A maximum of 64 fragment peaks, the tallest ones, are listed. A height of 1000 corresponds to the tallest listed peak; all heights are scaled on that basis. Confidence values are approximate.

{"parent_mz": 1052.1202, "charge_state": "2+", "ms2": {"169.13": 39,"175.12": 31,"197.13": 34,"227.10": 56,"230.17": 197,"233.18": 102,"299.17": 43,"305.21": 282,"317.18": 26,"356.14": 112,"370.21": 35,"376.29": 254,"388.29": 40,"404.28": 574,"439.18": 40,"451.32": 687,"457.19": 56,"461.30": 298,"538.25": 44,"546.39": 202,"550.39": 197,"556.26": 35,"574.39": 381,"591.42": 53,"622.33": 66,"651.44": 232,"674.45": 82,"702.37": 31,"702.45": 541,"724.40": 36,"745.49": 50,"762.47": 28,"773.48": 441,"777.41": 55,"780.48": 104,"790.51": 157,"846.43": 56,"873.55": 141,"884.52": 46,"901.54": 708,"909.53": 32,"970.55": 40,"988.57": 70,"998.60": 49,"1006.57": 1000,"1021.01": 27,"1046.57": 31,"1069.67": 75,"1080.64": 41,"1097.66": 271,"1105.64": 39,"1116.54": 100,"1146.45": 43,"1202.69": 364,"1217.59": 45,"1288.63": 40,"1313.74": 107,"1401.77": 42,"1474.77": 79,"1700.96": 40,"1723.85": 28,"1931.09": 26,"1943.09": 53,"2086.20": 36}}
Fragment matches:
169.13  internal-PV-CO
197.13  internal-PV
227.10  internal-PE
299.17  internal-GLQ
305.21  intact tag
356.14  internal-PEE
370.21  internal-GLQA
376.29  a1
404.28  b1
451.32  y1
457.19  internal-PEET
461.30  b2
546.39  a3
550.39  y2
556.26  internal-PEETV
574.39  b3
651.44  y3
674.45  a4
702.45  b4
745.49  a5
762.47  y4-H2O
773.48  b5
780.48  y4
873.55  a6
884.52  b6-NH3
901.54  b6
909.53  y5
988.57  y6-H2O
998.60  b7
1006.57  y6
1069.67  a8
1080.64  b8-NH3
1097.66  b8
1105.64  y7
1202.69  y8
1313.74  y9-NH3
Proposed sequence: [+304.2071]-VGLQAQPVPEETVK[+304.2071], very strong, 99%
Modifications: a TMTpro tag on the N-terminus and a TMTpro tag on K14
Monoisotopic mass: 2102.2233 Da
Share of listed intensity explained: 83%
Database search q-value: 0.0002
Protein's organism: Mus musculus
Residues whose order the peaks leave open: none

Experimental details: Organism(s): Mus musculus. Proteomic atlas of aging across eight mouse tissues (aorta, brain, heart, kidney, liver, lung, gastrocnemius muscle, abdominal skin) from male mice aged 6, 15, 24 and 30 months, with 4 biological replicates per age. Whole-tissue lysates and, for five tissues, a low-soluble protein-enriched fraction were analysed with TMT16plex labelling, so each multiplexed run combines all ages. Experimental condition: strain: C57BL/6J; genotype: wild type; mixed in run: ages 6, 15, 24 and 30 months. Digestion of the proteins employed trypsin. Which instrument? Orbitrap Fusion Lumos.